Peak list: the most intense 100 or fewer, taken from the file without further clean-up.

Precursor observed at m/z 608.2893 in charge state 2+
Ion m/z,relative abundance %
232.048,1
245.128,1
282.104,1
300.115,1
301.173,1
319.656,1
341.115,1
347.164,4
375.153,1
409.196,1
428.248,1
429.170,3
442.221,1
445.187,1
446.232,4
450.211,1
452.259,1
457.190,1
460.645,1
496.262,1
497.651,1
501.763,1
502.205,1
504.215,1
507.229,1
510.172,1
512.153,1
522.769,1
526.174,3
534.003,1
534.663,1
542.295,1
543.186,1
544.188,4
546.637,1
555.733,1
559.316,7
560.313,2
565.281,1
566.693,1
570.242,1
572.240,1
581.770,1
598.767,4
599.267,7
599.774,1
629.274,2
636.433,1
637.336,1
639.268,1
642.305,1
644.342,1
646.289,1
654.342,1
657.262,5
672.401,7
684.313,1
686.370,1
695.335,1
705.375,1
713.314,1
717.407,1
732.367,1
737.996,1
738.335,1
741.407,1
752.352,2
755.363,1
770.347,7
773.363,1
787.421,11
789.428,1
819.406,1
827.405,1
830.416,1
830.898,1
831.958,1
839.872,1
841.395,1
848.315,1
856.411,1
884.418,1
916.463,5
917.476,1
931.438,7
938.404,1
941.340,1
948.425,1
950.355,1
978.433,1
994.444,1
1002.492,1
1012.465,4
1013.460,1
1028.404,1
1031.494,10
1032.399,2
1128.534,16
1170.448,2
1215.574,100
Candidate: SPDEDIIVDGR
Probability correct: 99%
Molecular formula: C50H82N14O21; Backbone bonds with an ion: 8 of 10; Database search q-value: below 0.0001; Species: Periconia digitata; Precursor neutral mass: 1214.564 Da; Order taken from the database: D9-R11
Peak identities:
| m/z | ion |
|---|---|
| 282.104 | b3-H2O |
| 300.115 | b3 |
| 347.164 | y3 |
| 446.232 | y4 |
| 526.174 | b5-H2O |
| 542.295 | y5-NH3 |
| 544.188 | b5 |
| 559.316 | y5 |
| 629.274 | a6 |
| 639.268 | b6-H2O |
| 657.262 | b6 |
| 672.401 | y6 |
| 752.352 | b7-H2O |
| 770.347 | b7 |
| 787.421 | y7 |
| 916.463 | y8 |
| 1031.494 | y9 |
| 1128.534 | y10 |
| 1215.574 | precursor |

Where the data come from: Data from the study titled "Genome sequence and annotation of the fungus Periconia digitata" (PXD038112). Sample: Periconia digitata. Sample conditions: strain: Y3 (CNCM I-4278); material: mycelium. Proteins were cut into peptides with trypsin. Instrument: timsTOF Pro.